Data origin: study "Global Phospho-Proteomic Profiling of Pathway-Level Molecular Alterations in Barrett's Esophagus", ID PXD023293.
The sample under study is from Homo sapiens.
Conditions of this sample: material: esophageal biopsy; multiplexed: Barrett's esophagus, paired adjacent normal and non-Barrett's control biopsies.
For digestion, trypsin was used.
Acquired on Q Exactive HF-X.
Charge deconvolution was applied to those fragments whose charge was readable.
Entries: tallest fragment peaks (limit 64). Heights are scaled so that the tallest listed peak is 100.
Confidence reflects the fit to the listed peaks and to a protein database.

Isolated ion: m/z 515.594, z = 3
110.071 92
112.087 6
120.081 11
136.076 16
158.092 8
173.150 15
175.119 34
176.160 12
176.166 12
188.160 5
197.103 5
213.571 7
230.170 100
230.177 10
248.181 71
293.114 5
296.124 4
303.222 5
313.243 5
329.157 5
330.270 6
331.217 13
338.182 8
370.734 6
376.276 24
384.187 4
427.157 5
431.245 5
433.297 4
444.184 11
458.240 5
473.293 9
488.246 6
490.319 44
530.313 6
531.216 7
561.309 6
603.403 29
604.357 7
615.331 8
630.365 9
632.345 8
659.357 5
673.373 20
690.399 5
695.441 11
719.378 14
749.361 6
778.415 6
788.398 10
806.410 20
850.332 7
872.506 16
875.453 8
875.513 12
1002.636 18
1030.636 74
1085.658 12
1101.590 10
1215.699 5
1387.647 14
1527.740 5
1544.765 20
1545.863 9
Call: RGDDSFGDK[TMT6plex]YR (prob. 0.85)
Chemical formula: C63[13C]4H102N19[15N]O22
Monoisotopic mass: 1543.7582 Da
Explained intensity: 27%
Bonds covered: 6 of 10
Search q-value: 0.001
Taxon: Homo sapiens
Assigned peaks:
  112.087 immonium R-NH3
  120.081 immonium F
  136.076 immonium Y
  158.092 y(1)-NH3
  175.119 y(1)
  197.103 b(2)-NH3
  230.170 cleaved tag
  329.157 b(3)
  338.182 y(2)
  427.157 b(4)-NH3
  444.184 b(4)
  531.216 b(5)
  695.441 y(3)
  850.332 b(8)
  1101.590 y(7)
  1544.765 parent